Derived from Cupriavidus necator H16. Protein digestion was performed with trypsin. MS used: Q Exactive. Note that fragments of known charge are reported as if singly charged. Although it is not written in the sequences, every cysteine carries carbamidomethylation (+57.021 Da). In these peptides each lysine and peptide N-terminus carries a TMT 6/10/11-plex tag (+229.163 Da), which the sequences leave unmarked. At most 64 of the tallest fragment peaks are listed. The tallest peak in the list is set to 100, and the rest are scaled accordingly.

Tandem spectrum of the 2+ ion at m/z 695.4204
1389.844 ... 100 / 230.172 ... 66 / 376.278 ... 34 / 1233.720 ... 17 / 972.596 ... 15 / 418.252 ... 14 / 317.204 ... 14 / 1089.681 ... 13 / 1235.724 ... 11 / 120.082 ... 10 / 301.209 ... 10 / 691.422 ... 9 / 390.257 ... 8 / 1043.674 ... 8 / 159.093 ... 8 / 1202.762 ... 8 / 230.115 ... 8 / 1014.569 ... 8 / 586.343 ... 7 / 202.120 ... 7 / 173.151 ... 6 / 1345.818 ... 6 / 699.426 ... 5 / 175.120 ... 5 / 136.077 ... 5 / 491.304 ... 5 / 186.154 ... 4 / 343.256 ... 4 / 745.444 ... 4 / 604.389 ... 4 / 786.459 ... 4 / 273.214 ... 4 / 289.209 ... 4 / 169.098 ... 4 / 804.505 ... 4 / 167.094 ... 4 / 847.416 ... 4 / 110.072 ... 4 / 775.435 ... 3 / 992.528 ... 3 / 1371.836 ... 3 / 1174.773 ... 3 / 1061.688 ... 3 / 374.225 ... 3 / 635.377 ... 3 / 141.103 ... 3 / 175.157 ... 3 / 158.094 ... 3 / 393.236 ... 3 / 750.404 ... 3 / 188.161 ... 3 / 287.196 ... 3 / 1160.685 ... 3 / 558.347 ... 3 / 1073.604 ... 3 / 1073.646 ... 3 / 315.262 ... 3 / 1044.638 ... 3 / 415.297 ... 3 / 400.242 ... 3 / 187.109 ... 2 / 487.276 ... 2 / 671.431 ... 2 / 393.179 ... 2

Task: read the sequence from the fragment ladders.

The precursor's neutral mass is 1388.826 Da, given m/z 695.4204 and charge 2+.

y-ion ladder, read starting at the C-terminus, from H2O plus a proton (19.018):
y1 376.278: +357.260 = K(+229.16)
y2 491.304: +115.026 = D
y3 604.389: +113.085 = L/I
y4 691.422: +87.033 = S
y5 804.505: +113.083 = L/I
y7 972.596: +168.091 = possibly A + P (order not shown)
y8 1073.646: +101.050 = T
Last y -> MH+ (whole peptide): 316.19 = S with the terminal +229.16

The b ladder begins at 1.007 (a proton) and is read from the N-terminus:
b1 317.204: +316.197 = S with the terminal +229.16
b2 418.252: +101.048 = T
b4 586.343: +168.091 = possibly A + P (order not shown)
b5 699.426: +113.083 = L/I
b6 786.459: +87.033 = S
b8 1014.569: +228.110 = possibly D + L/I, or E + V, or M + P (order not shown)
MH+ minus water minus the last b ion: 357.25 = K(+229.16)

What the steps support is ST[gap 168.091]LSLDK; they leave the rest open. Any L could be I.

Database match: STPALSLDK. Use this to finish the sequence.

The gap of 168.091 is PA, calculated 168.090.
The peptide's calculated mass is 1388.828 Da.

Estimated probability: 99%
What each peak is: [(230.172, "intact tag"), (289.209, "a1"), (317.204, "b1"), (376.278, "y1"), (390.257, "a2"), (400.242, "b2-H2O"), (418.252, "b2"), (491.304, "y2"), (558.347, "a4"), (586.343, "b4"), (604.389, "y3"), (671.431, "a5"), (691.422, "y4"), (699.426, "b5"), (786.459, "b6"), (804.505, "y5"), (972.596, "y7"), (1014.569, "b8"), (1073.646, "y8"), (1389.844, "prec")]